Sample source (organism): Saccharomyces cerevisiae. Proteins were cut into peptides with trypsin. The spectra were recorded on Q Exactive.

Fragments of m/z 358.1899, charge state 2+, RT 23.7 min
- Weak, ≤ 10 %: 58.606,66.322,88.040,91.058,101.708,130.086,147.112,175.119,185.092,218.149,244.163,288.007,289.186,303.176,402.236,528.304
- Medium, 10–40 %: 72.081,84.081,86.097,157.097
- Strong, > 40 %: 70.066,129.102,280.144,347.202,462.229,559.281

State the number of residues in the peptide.
Length: 7 residues.

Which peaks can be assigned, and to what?
175.12 [y1], 347.20 [y3], 462.23 [y4], 559.28 [y5], 280.14 [y5 2+], 157.10 [b2], 129.10 [a2], 70.07 [imm P], 72.08 [imm V], 88.04 [imm D]

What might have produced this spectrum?
GVPDTAR (fairly high)

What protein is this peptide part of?
Aconitate hydratase, mitochondrial (ACO1, P19414), residues 639 to 645.

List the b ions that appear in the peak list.
b2.

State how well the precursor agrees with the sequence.
The calculated m/z is 358.1903, so the error is -1.1 ppm.

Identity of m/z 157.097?
The ion b2 gives the peak at m/z 157.097; it corresponds to the first 2 residues (GV), charge 1+.